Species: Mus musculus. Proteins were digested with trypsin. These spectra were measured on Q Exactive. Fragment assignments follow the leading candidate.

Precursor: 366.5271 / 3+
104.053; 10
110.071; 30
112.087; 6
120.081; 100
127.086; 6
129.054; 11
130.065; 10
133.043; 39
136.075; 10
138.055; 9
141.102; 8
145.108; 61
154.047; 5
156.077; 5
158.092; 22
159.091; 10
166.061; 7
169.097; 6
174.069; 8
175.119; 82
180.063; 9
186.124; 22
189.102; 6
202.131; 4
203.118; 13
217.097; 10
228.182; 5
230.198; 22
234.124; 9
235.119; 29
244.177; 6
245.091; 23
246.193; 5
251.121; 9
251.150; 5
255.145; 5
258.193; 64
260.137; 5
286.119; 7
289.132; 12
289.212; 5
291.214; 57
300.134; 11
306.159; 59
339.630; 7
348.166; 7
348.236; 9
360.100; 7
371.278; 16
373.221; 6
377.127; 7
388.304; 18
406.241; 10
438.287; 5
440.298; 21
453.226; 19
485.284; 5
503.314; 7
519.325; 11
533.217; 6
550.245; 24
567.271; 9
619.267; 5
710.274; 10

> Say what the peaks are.
175.12: y1
306.16: y2
453.23: y3
567.27: y4
258.19: b1
371.28: b2
158.09: y1-NH3
289.13: y2-NH3
550.25: y4-NH3
710.27: y5-NH3
230.20: a1
503.31: a3
104.05: Imm-M
112.09: Imm-R-NH3
120.08: Imm-F
133.04: Imm-C(cam)
145.11: intact tag

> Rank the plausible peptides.
(itraq4)-LLC(cam)NFMR
Posterior probability: 99%

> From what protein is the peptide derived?
Proteasome subunit alpha type-1 (Psma1, Q9R1P4), residues 83 to 89.

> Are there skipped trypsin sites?
It has none.